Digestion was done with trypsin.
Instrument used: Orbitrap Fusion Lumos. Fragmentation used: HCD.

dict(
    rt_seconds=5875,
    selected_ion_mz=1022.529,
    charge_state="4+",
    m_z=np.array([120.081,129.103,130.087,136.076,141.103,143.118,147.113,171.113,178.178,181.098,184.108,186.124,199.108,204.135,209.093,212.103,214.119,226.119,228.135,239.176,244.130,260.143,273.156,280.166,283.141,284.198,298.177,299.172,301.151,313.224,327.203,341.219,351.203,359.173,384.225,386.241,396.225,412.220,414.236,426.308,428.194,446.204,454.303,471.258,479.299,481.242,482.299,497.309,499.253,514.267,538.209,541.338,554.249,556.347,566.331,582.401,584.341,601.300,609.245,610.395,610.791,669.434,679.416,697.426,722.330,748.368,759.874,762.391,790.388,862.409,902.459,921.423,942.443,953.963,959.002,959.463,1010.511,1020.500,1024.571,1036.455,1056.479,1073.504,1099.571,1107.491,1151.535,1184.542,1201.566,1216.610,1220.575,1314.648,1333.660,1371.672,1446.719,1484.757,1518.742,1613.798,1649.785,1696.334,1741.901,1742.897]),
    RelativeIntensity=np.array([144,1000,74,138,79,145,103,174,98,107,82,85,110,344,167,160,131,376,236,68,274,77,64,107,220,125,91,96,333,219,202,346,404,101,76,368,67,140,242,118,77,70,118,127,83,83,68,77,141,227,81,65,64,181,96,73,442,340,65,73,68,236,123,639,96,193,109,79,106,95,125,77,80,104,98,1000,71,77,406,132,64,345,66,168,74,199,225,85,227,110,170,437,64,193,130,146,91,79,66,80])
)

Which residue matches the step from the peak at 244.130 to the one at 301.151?
gap=57.021; residue=glycine (G); residue mass=57.021

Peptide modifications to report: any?
No modifications to list.

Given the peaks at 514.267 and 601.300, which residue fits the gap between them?
The two peaks differ by 87.033; this matches serine (S), residue mass 87.032.

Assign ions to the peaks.
147.113 [y(1)], 204.135 [y(2)], 351.203 [y(3)], 514.267 [y(4)], 601.300 [y(5)], 748.368 [y(6)], 862.409 [y(7)], 959.463 [y(8)], 1073.504 [y(9)], 1201.566 [y(10)], 1314.648 [y(11)], 1371.672 [y(12)], 1484.757 [y(13)], 1613.798 [y(14)], 1741.901 [y(15)], 1446.719 [y(26)++], 244.130 [b(2)], 301.151 [b(3)], 414.236 [b(4)], 471.258 [b(5)], 584.341 [b(6)], 697.426 [b(7)], 902.459 [b(18)++], 959.002 [b(19)++], 129.103 [y(1)-H2O], 130.087 [y(1)-NH3], 186.124 [y(2)-H2O], 942.443 [y(8)-NH3], 1056.479 [y(9)-NH3], 1184.542 [y(10)-NH3], 1020.500 [y(18)-H2O++], 226.119 [b(2)-H2O], 283.141 [b(3)-H2O], 396.225 [b(4)-H2O], 199.108 [b(4)-NH3++], 566.331 [b(6)-H2O], 679.416 [b(7)-H2O], 1099.571 [b(22)-NH3++], 273.156 [a(3)], 386.241 [a(4)], 556.347 [a(6)], 669.434 [a(7)], 143.118 [int. GI-CO], 171.113 [int. GI], 184.108 [int. NP-CO], 212.103 [int. NP], 214.119 [int. VN], 228.135 [int. LN], 260.143 [int. MK], 280.166 [int. PTV-H2O], 284.198 [int. IGL], 298.177 [int. PTV], 299.172 [int. LNA], 341.219 [int. ILN], 359.173 [int. PNF], 412.220 [int. PTVN], 446.204 [int. PNFS], 499.253 [int. PTVNS], 538.209 [int. PGHMD], 609.245 [int. PGHMDA], 120.081 [imm F], 136.076 [imm Y], 1742.897 [y(15) isotope]

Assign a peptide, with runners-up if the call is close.
DKGIGLIPTVNSPGHMDAILNAMKELGIQNPNFSYFGK (99%)

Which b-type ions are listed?
b2, b3, b4, b5, b6, b7, b18 and b19.

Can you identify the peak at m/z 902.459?
The ion at m/z 902.459 is b(18)++, corresponding to the first 18 residues (DKGIGLIPTVNSPGHMDA), charge 2+.

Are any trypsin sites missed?
The missed-cleavage count is 2, with no cut after K2 and K24.

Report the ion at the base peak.
The ion at m/z 959.463 is y(8), corresponding to the last 8 residues (PNFSYFGK), charge 1+.